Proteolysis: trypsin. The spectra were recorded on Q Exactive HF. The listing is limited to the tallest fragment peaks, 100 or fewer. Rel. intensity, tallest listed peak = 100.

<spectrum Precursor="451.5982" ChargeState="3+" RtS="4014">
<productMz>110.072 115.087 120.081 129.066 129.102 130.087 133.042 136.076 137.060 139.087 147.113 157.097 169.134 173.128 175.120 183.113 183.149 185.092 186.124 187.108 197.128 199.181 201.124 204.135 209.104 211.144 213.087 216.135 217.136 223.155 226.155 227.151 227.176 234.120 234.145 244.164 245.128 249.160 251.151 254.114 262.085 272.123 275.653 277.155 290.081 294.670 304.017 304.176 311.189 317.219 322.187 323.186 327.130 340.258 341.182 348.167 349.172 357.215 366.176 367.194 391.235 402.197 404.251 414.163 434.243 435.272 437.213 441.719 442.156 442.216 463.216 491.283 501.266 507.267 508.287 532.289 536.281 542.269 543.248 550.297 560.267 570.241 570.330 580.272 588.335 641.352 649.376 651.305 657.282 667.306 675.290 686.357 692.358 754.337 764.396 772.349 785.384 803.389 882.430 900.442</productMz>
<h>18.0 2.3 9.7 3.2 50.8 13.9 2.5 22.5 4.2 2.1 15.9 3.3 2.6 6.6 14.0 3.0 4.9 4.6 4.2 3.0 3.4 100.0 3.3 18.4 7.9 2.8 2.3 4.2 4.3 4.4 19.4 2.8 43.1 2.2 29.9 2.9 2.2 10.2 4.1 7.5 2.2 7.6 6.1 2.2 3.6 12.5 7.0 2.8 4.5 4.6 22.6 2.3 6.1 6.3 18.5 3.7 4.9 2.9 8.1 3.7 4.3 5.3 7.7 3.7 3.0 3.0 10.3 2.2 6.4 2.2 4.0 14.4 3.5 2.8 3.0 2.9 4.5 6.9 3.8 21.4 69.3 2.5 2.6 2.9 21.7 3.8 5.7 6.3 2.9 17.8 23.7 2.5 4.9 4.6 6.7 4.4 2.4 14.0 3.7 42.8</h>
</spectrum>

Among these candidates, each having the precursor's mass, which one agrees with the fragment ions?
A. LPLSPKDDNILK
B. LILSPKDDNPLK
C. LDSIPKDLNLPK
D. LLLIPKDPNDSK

LLLIPKDPNDSK, option D. Matched b and y fragment ions: 3 for A, 4 for B, 2 for C and 12 for D.

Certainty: 99%
Fragment assignments: 129.102 [y(1)-H2O], 130.087 [y(1)-NH3], 147.113 [y(1)], 183.149 [int IP-CO], 185.092 [int DP-CO], 199.181 [a(2)], 211.144 [int IP], 213.087 [int DP], 216.135 [y(2)-H2O], 226.155 [int PK], 227.176 [b(2)], 234.145 [y(2)], 272.123 [y(5)-NH3^2+], 327.130 [int DPN], 340.258 [b(3)], 341.182 [int PKD], 349.172 [y(3)], 402.197 [y(7)^2+], 414.163 [int PNDS], 441.719 [y(8)-H2O^2+], 442.156 [int DPND], 442.216 [y(8)-NH3^2+], 463.216 [y(4)], 507.267 [y(9)^2+], 560.267 [y(5)], 657.282 [y(6)-H2O], 667.306 [int PKDPND], 675.290 [y(6)], 785.384 [y(7)-H2O], 803.389 [y(7)], 882.430 [y(8)-H2O], 900.442 [y(8)]
Apparently also in the isolation window: IAHIDVDPSSIGK (3+, m/z 451.25): 204.135 [y(2)], 317.219 [y(3)], 322.187 [b(3)], 404.251 [y(4)], 435.272 [b(4)], 491.283 [y(5)], 550.297 [b(5)], 588.335 [y(6)], 764.396 [b(7)]